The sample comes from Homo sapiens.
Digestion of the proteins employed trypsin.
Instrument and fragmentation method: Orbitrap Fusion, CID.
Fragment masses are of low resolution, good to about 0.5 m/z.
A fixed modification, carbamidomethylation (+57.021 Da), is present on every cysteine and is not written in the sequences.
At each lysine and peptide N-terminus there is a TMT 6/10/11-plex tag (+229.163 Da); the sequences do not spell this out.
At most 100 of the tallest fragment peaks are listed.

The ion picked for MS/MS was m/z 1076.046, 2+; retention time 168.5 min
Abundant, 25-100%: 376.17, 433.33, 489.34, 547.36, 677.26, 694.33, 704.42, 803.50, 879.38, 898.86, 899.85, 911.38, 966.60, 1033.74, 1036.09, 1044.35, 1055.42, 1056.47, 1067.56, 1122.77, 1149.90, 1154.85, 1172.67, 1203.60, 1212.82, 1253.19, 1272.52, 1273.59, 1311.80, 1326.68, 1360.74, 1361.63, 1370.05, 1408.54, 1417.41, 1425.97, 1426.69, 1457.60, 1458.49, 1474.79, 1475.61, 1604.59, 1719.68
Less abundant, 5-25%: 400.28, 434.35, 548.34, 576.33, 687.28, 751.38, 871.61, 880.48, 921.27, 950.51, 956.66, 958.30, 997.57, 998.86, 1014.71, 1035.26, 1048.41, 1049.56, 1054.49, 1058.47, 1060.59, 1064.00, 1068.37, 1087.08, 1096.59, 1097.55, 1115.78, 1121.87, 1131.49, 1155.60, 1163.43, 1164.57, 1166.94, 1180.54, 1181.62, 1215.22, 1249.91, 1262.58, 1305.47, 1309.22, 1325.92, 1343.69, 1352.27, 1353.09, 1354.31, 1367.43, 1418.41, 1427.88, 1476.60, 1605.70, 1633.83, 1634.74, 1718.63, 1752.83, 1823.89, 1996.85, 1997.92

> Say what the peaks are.
y2 = 433.33, y1 = 376.17, y4 = 677.26, b6 = 879.38, y11 = 1457.60, b3 = 547.36, y12 = 1604.59, b4 = 694.33, y11 13C = 1458.49, b11 = 1474.79, y9 = 1272.52, y12 13C = 1605.70, b2 = 400.28, y2 13C = 434.35, b13 = 1718.63, y6 = 921.27, b5 = 751.38, b6 13C = 880.48

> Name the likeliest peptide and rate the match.
  VAFFGQGFFEDEDGK (0.99)